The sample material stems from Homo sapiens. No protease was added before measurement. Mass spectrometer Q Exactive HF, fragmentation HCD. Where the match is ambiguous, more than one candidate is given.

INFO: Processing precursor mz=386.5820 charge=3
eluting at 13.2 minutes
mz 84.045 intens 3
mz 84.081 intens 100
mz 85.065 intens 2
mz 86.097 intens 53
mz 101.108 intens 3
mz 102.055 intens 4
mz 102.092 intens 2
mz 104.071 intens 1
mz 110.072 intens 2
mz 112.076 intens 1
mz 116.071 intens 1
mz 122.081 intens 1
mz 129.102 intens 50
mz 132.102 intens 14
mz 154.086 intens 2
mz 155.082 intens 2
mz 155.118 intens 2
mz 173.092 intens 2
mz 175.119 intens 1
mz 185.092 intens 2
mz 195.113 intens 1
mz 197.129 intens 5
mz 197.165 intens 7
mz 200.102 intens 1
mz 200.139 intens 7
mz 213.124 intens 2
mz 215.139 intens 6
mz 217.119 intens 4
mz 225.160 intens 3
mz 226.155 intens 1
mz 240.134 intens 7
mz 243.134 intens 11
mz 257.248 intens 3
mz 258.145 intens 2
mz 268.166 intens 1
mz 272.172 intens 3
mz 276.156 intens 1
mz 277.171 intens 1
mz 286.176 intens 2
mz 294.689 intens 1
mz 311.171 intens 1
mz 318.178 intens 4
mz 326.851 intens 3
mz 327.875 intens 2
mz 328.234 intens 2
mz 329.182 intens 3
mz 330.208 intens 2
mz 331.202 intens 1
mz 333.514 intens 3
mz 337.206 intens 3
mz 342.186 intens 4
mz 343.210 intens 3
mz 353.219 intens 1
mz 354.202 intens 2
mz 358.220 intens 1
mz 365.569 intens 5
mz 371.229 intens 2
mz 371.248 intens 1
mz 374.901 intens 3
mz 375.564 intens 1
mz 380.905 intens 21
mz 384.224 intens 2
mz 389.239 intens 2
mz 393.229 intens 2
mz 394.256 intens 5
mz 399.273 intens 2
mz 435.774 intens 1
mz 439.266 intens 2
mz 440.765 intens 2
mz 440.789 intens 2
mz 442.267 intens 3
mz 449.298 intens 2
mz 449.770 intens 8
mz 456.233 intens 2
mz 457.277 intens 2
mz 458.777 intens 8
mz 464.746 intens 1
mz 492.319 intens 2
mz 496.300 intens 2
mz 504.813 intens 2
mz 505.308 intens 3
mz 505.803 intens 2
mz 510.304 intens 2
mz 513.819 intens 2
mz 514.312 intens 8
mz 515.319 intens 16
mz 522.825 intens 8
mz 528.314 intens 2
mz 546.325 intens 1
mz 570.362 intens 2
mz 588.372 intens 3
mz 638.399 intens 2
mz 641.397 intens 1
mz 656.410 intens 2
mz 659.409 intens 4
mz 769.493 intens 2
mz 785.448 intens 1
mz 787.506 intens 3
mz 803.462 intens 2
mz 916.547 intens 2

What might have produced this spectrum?
#1 KLEKAKAKEL, 0.99

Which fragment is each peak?
132.102 = y1+, 389.239 = y3+, 588.372 = y5+, 294.689 = y5++, 659.409 = y6+, 330.208 = y6++, 787.506 = y7+, 394.256 = y7++, 916.547 = y8+, 458.777 = y8++, 515.319 = y9++, 371.229 = b3+, 570.362 = b5+, 769.493 = b7+, 449.298 = b8++, 513.819 = b9++, 243.134 = y2-H2O+, 442.267 = y4-H2O+, 286.176 = y5-NH3++, 641.397 = y6-H2O+, 449.770 = y8-H2O++, 225.160 = b2-NH3+, 353.219 = b3-H2O+, 354.202 = b3-NH3+, 277.171 = b5-NH3++, 440.789 = b8-NH3++, 504.813 = b9-H2O++, 505.308 = b9-NH3++, 101.108 = a1+, 380.905 = p-NH3+++, 311.171 = internal-EKA-H2O, 328.234 = internal-KAK, 329.182 = internal-EKA, 399.273 = internal-KAKA, 457.277 = internal-EKAK, 84.045 = imm. E-H2O, 84.081 = imm. K-NH3, 86.097 = imm. L/I, 102.055 = imm. E

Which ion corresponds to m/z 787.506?
m/z 787.506 is due to y7+, that is, the last 7 residues (KAKAKEL), charge 1+.

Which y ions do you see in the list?
y1, y3, y5, y6, y7, y8 and y9.

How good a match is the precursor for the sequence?
The mass error is +5.4 ppm, as the calculated m/z is 386.5799.